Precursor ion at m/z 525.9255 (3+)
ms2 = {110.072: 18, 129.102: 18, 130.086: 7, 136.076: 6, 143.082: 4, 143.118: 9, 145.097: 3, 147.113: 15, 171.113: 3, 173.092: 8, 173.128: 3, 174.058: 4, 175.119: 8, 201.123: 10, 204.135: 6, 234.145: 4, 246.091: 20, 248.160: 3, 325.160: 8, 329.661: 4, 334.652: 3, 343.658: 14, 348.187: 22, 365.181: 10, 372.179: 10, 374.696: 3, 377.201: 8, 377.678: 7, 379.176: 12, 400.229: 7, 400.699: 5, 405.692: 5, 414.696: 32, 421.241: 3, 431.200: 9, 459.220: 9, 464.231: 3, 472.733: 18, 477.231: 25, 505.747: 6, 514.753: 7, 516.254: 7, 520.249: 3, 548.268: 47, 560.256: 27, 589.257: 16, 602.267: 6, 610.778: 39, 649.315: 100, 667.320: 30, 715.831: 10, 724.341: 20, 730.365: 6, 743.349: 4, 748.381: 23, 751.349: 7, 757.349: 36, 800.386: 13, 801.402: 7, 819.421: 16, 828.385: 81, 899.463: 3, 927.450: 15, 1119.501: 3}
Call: SERDTPAAVTAEGSGK - 0.99
Modified residues: none
Formula: C63H106N20O27
Precursor error: +0.7 ppm
Explained intensity: 67%
Bond coverage: 10 of 15
Ions assigned: {"147.113": "y1", "204.135": "y2", "348.187": "y4", "477.231": "y5", "548.268": "y6", "649.315": "y7", "325.160": "y7++", "748.381": "y8", "374.696": "y8++", "819.421": "y9", "589.257": "b5", "343.658": "b6++", "757.349": "b7", "379.176": "b7++", "828.385": "b8", "414.696": "b8++", "927.450": "b9", "464.231": "b9++", "514.753": "b10++", "129.102": "y1-H2O", "130.086": "y1-NH3", "459.220": "y5-H2O", "730.365": "y8-H2O", "801.402": "y9-H2O", "334.652": "b6-H2O++", "405.692": "b8-H2O++", "505.747": "b10-H2O++", "800.386": "a8", "899.463": "a9", "520.249": "precursor-NH3+++", "143.082": "internal AA", "143.118": "internal AV-CO", "145.097": "internal TA-CO", "171.113": "internal AV", "173.092": "internal TA", "173.128": "internal VT-CO", "201.123": "internal VT"}

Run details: The biological material was derived from Homo sapiens. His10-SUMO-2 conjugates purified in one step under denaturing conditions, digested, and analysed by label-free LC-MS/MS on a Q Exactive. The sample: strain: U2OS; treatment: hydroxyurea; time: 2 h; extract: His10-SUMO-2 conjugate purification (denaturing). Proteins were digested with trypsin. Tandem mass spectra were obtained by HCD.